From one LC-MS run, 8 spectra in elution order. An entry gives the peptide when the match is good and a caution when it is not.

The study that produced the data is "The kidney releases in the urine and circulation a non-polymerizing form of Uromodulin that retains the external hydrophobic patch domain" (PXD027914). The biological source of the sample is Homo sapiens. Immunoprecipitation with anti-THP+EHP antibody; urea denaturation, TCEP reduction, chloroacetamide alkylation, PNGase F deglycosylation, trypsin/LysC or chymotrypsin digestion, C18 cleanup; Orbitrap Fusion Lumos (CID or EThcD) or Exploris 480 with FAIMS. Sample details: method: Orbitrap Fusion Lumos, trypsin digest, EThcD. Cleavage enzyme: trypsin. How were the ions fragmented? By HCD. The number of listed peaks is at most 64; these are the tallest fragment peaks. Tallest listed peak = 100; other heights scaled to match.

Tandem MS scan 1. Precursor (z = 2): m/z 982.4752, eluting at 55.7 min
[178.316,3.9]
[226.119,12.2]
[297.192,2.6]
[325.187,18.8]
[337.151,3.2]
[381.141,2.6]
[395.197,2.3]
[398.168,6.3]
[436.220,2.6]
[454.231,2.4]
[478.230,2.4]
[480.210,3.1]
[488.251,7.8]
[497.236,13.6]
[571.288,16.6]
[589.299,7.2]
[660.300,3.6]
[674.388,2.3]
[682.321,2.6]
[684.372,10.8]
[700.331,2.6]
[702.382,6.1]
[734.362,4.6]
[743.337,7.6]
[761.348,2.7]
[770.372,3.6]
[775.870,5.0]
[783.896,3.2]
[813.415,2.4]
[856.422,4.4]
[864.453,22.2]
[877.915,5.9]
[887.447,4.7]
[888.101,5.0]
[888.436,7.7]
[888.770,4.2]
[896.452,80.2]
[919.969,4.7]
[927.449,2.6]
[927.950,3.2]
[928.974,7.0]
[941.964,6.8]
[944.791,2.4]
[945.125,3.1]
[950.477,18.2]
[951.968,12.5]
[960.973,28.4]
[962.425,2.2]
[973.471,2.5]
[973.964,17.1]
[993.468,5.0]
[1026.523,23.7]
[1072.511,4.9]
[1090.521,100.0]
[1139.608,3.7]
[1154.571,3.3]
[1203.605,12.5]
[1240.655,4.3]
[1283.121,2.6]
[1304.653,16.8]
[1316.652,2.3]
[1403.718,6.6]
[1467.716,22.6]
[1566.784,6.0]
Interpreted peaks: 395.197 y3 +M(+15.99)TK, 993.468 y8, 1090.521 y9 +P, 1203.605 y10 +L, 1304.653 y11 +T, 1467.716 y12 +Y, 734.362 y12^2+, 1566.784 y13 +V, 783.896 y13^2+, 896.452 y15^2+ +PQ, 398.168 b3 +(+43.01)-EPQ, 497.236 b4 +V, 660.300 b5 +Y, 761.348 b6 +T, 1026.523 y9-CH4SO, 1072.511 y9-H2O, 1139.608 y10-CH4SO, 1240.655 y11-CH4SO, 1403.718 y12-CH4SO, 864.453 y15-CH4SO^2+, 887.447 y15-H2O^2+, 381.141 b3-NH3, 480.210 b4-NH3, 743.337 b6-H2O, 856.422 b7-H2O, 950.477 p-CH4SO^2+, 973.471 p-H2O^2+, 973.964 p-NH3^2+, 226.119 int. PQ, 325.187 int. PQV, 488.251 int. PQVY, 589.299 int. PQVYT, 702.382 int. PQVYTL
Assignment: (+43.01)-EPQVYTLPPSREEM(+15.99)TK
ID confidence: strong
Molecular formula: C84H134N22O30S | Intensity explained: 73%

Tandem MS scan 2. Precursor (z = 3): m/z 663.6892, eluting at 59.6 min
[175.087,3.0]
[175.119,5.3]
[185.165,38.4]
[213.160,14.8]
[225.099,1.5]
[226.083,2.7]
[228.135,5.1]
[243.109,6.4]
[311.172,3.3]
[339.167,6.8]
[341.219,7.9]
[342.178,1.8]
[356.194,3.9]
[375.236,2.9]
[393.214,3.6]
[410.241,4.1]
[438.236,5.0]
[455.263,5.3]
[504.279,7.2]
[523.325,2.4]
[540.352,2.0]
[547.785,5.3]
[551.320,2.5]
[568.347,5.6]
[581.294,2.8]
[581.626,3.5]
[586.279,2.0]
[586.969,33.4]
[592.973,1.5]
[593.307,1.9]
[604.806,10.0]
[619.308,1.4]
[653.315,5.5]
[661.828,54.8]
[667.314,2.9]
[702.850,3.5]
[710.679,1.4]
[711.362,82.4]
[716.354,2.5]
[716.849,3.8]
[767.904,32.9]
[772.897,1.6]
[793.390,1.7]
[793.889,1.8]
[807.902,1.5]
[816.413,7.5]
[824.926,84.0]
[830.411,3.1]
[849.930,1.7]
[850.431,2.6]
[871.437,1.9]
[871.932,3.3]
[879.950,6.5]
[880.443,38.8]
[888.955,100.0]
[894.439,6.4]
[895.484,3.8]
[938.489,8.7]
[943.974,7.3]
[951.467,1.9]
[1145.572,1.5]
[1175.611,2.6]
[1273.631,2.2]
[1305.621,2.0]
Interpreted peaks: 175.119 y1 +R, 375.236 y3 +TV, 504.279 y4 +E, 619.308 y5 +D, 547.785 y9^2+, 604.806 y10^2+ +N, 661.828 y11^2+ +N, 711.362 y12^2+ +V, 767.904 y13^2+ +L, 824.926 y14^2+ +N, 888.955 y15^2+ +Q, 592.973 y15^3+, 938.489 y16^2+ +V, 213.160 b2 +LV, 341.219 b3 +Q, 455.263 b4 +N, 568.347 b5 +L, 1305.621 y11-NH3, 653.315 y11-NH3^2+, 702.850 y12-NH3^2+, 816.413 y14-NH3^2+, 879.950 y15-H2O^2+, 880.443 y15-NH3^2+, 438.236 b4-NH3, 551.320 b5-NH3, 849.930 b15-NH3^2+, 185.165 a2, 540.352 a5, 228.135 int. VQ, 243.109 int. QN, 342.178 int. VQN, 356.194 int. QNL, 593.307 y15^3+ isotope, 850.431 b15-NH3^2+ isotope
Assignment: LVQNLVNNGYVRDETVR
ID confidence: very strong
Molecular formula: C85H141N27O28 | Intensity explained: 82%

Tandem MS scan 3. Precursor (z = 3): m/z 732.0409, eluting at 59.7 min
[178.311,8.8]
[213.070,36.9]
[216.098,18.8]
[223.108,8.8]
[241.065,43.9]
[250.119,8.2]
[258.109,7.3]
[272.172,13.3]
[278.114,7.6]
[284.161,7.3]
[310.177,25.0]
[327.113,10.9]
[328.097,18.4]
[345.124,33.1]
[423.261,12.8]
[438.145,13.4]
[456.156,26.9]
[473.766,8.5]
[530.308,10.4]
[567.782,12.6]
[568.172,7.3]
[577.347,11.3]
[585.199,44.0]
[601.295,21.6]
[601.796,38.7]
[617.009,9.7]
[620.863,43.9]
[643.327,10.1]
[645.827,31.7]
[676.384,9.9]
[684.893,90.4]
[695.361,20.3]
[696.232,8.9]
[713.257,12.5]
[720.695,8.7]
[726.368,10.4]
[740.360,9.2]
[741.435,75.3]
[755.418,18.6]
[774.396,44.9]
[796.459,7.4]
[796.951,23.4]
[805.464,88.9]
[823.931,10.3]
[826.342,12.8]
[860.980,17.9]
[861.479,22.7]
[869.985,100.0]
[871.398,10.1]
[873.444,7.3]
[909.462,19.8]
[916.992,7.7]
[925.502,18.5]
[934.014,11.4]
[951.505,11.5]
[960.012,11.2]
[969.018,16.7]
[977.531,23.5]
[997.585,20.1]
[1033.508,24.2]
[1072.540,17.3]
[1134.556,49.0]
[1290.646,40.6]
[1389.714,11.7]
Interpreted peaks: 310.177 y2 +YK, 423.261 y3 +I, 997.585 y8, 577.347 y9^2+ +R, 620.863 y10^2+ +S, 684.893 y11^2+ +Q, 741.435 y12^2+ +I, 805.464 y13^2+ +Q, 869.985 y14^2+ +E, 934.014 y15^2+ +Q, 977.531 y16^2+ +S, 241.065 b2 +C(+39.99)P, 328.097 b3 +S, 456.156 b4 +Q, 585.199 b5 +E, 713.257 b6 +Q, 826.342 b7 +I, 676.384 y11-NH3^2+, 796.459 y13-H2O^2+, 796.951 y13-NH3^2+, 860.980 y14-H2O^2+, 861.479 y14-NH3^2+, 925.502 y15-NH3^2+, 969.018 y16-NH3^2+, 438.145 b4-H2O, 568.172 b5-NH3, 696.232 b6-NH3, 213.070 a2, 726.368 p-NH3^3+, 216.098 int. SQ, 258.109 int. QE
Assignment: C(+39.99)PSQEQIQSRPVQHLIYK
ID confidence: moderate

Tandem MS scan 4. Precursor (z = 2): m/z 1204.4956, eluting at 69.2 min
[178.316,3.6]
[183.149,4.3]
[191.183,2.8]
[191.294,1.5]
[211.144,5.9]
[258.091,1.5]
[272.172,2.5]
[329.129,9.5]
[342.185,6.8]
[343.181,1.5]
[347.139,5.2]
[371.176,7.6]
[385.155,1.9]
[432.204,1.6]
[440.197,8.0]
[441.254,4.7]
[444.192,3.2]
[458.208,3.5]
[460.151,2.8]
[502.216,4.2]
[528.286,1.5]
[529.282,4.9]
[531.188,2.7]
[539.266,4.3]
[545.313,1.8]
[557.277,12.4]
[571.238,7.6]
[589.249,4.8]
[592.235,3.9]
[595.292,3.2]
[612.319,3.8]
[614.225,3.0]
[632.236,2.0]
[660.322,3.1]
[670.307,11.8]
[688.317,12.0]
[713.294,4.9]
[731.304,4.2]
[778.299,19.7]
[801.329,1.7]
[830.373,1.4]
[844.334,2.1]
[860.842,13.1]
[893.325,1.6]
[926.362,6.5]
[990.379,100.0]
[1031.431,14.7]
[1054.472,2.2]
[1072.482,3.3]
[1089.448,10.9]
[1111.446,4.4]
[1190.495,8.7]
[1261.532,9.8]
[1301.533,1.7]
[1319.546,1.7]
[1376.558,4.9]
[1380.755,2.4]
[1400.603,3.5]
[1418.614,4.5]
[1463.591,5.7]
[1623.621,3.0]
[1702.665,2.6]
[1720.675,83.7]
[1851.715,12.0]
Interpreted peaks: 272.172 y2 +PR, 432.204 y3 +C(+57.02), 592.235 y4 +C(+57.02), 778.299 y6 +GE, 893.325 y7 +D, 990.379 y8 +P, 1089.448 y9 +V, 1190.495 y10 +T, 1261.532 y11 +A, 1376.558 y12 +N(+0.98), 1463.591 y13 +S, 1623.621 y14 +C(+57.02), 1720.675 y15 +P, 860.842 y15^2+, 1851.715 y16 +M, 926.362 y16^2+, 1031.431 y18^2+ +PI, 1111.446 y19^2+ +C(+57.02), 347.139 b3 +VSC(+57.02), 444.192 b4 +P, 557.277 b5 +I, 688.317 b6 +M, 1319.546 b12, 1418.614 b13 +V, 1702.665 y15-H2O, 329.129 b3-H2O, 539.266 b5-H2O, 670.307 b6-H2O, 1301.533 b12-H2O, 1400.603 b13-H2O, 529.282 a5, 660.322 a6, 183.149 int. PI-CO, 211.144 int. PI, 258.091 int. C(+57.02)P, 342.185 int. PIM, 371.176 int. C(+57.02)PI, 458.208 int. SC(+57.02)PI, 460.151 int. PC(+57.02)SN(+0.98), 502.216 int. C(+57.02)PIM, 531.188 int. PC(+57.02)SN(+0.98)A, 632.236 int. PC(+57.02)SN(+0.98)AT
Assignment: VSC(+57.02)PIMPC(+57.02)SN(+0.98)ATVPDGEC(+57.02)C(+57.02)PR
ID confidence: very strong
Molecular formula: C95H154N28O35S5 | Intensity explained: 86%

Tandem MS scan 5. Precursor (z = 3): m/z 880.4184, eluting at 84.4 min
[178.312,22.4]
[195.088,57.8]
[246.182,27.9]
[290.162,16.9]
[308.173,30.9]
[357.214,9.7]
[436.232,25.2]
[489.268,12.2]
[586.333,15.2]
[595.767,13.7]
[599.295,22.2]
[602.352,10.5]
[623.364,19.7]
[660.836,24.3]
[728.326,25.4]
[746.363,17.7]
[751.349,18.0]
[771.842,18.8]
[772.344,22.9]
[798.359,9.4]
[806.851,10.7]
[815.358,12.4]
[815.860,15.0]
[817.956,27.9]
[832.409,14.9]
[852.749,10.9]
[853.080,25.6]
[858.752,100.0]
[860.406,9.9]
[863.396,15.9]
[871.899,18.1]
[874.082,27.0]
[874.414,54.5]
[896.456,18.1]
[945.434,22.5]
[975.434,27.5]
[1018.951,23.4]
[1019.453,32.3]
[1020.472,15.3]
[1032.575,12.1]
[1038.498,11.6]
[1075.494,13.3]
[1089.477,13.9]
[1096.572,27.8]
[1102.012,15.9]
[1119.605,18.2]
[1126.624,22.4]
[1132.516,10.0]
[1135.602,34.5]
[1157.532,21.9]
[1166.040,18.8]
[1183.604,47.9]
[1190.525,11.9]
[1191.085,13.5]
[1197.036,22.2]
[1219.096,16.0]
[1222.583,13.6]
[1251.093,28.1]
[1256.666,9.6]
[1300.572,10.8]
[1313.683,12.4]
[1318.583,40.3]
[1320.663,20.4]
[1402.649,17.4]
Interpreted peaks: 246.182 y2 +VK, 489.268 y4 +NE, 602.352 y5 +L, 896.456 y7 +FM(+15.99), 1096.572 y9 +SL, 1183.604 y10 +S, 1320.663 y11 +H, 660.836 y11^2+, 832.409 y14^2+ +NTQ, 1020.472 y17^2+ +FNN(+0.98), 1102.012 y18^2+ +Y, 1166.040 y19^2+ +Q, 1222.583 y20^2+ +I, 1251.093 y21^2+ +G, 195.088 b2 +HG, 308.173 b3 +I, 436.232 b4 +Q, 599.295 b5 +Y, 746.363 b6 +F, 860.406 b7 +N, 975.434 b8 +N(+0.98), 1089.477 b9 +N, 1190.525 b10 +T, 595.767 b10^2+, 1318.583 b11 +Q, 728.326 b12^2+ +H, 771.842 b13^2+ +S, 815.358 b14^2+ +S, 871.899 b15^2+ +L, 945.434 b16^2+ +F, 1018.951 b17^2+ +M(+15.99), 1075.494 b18^2+ +L, 1132.516 b19^2+ +N, 1197.036 b20^2+ +E, 357.214 y3-H2O, 1032.575 y9-CH4SO, 1119.605 y10-CH4SO, 1256.666 y11-CH4SO, 1157.532 y19-NH3^2+, 1219.096 y21-CH4SO^2+, 290.162 b3-H2O, 1300.572 b11-H2O, 806.851 b14-NH3^2+, 858.752 p-CH4SO^3+, 874.082 p-H2O^3+, 874.414 p-NH3^3+, 772.344 b13^2+ isotope, 815.860 b14^2+ isotope, 1019.453 b17^2+ isotope
Assignment: HGIQYFNN(+0.98)NTQHSSLFM(+15.99)LNEVK isolated at M+1
ID confidence: strong
Molecular formula: C116H172N32O37S | Intensity explained: 80%

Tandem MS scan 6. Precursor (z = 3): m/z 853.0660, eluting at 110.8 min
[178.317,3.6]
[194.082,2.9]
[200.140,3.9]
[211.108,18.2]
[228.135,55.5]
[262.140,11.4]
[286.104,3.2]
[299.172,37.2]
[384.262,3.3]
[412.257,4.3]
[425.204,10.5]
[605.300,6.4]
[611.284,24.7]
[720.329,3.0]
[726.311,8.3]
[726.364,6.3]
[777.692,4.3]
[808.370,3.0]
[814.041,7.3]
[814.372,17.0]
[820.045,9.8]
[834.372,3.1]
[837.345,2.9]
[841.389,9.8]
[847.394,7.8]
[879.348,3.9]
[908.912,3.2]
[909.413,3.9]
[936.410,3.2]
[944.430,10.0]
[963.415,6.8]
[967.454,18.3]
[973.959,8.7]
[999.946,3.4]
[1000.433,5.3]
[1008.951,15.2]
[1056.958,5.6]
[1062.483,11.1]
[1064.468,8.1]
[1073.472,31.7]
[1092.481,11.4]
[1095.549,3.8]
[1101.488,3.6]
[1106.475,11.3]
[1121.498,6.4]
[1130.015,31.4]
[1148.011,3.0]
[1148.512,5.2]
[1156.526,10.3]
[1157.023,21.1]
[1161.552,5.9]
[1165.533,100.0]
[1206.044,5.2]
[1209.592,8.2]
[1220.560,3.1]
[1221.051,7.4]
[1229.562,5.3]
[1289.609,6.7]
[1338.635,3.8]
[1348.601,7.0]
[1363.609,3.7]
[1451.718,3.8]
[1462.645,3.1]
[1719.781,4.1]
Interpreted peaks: none made
Assignment: unassigned

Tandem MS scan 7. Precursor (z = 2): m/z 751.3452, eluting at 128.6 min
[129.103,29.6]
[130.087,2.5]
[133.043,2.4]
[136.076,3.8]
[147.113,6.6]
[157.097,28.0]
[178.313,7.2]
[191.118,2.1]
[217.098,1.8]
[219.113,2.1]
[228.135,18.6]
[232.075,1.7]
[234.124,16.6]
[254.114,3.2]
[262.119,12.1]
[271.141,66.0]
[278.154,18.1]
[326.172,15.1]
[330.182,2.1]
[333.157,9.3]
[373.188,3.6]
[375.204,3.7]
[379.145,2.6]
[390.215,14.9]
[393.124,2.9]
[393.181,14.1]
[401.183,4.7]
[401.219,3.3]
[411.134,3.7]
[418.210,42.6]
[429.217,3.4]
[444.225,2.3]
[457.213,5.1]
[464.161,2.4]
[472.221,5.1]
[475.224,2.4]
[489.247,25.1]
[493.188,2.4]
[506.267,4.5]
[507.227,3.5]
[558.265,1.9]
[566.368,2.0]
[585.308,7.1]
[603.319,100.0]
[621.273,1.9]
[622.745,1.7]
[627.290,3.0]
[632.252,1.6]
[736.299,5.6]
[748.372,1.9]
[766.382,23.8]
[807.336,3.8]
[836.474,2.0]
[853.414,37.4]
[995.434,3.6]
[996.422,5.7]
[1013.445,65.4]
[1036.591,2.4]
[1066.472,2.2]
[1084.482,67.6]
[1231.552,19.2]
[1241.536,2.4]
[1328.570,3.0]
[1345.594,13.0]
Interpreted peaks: 147.113 y1 +K, 278.154 y2 +M, 393.181 y3 +D, 506.267 y4 +L, 603.319 y5 +P, 766.382 y6 +Y, 853.414 y7 +S, 1013.445 y8 +C(+57.02), 507.227 y8^2+, 1084.482 y9 +A, 1231.552 y10 +F, 1345.594 y11 +N, 157.097 b1 +(+43.01)-I, 271.141 b2 +N, 418.210 b3 +F, 489.247 b4 +A, 996.422 b8, 130.087 y1-NH3, 585.308 y5-H2O, 748.372 y6-H2O, 995.434 y8-H2O, 1066.472 y9-H2O, 1328.570 y11-NH3, 254.114 b2-NH3, 401.183 b3-NH3, 472.221 b4-NH3, 632.252 b5-NH3, 129.103 a1, 390.215 a3, 191.118 int. FA-CO, 219.113 int. FA, 232.075 int. AC(+57.02), 234.124 int. NF-CO, 262.119 int. NF, 326.172 int. PLD, 333.157 int. NFA, 379.145 int. FAC(+57.02), 393.124 int. C(+57.02)SY-H2O, 411.134 int. C(+57.02)SY, 457.213 int. PLDM, 493.188 int. NFAC(+57.02), 133.043 Imm-C(cam), 136.076 Imm-Y
Assignment: (+43.01)-INFAC(+57.02)SYPLDMK
ID confidence: moderate

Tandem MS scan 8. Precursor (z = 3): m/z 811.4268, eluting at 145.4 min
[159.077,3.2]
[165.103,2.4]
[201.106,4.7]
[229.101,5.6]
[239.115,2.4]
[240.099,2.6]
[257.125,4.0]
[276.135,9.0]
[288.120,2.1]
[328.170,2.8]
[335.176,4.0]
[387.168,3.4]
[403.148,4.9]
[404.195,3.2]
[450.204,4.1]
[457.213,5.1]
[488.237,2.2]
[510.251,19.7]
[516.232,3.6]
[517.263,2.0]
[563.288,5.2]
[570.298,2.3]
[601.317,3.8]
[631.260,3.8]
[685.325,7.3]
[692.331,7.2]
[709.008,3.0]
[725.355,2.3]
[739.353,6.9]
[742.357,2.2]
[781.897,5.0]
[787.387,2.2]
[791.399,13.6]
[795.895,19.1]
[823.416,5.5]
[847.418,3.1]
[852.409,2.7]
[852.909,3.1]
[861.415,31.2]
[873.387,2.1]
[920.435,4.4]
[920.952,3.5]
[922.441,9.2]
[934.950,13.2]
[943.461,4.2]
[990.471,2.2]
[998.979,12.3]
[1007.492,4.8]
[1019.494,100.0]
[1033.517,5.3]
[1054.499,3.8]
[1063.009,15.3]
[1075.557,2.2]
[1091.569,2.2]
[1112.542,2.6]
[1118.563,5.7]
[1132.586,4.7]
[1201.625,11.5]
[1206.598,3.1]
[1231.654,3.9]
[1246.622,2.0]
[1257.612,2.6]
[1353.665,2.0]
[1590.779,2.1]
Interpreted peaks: none made
Assignment: no reliable match